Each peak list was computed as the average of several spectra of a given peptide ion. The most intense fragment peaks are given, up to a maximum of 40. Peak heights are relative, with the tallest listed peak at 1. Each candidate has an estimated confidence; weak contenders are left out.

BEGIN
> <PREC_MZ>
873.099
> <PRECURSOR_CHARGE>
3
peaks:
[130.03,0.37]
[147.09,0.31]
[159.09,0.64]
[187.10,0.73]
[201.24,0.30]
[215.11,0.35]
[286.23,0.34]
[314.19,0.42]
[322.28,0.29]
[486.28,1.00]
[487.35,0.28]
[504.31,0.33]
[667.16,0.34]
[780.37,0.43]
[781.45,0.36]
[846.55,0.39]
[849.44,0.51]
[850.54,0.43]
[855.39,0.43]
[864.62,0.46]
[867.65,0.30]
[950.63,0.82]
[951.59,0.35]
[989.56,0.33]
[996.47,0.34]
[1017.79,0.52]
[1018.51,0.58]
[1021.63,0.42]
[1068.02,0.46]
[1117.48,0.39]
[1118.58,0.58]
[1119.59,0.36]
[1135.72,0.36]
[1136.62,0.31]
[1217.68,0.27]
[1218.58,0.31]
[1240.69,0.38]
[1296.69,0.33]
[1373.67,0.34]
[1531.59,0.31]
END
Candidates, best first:
#1 IAHLN(+0.98)GNQWGFGWNAGILYELDK (confidence 75%)
#2 IAHLNGN(+0.98)QWGFGWNAGILYELDK (confidence 10%)
Protein match: Long-chain fatty acid transport protein (fadL, P10384)
Peak labels for the first candidate: y1 147.09, imm W 159.09, b3 322.28, y4 504.31, y5 667.16, y6 780.37, b8 849.44, y8 950.63, y8+i 951.59, y9 1021.63, y10 1135.72, y10+i 1136.62, b12 1296.69

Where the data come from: Source species: Escherichia coli. Fragmentation mode: HCD. Fragments were measured at unit resolution, so match them within 0.5 m/z.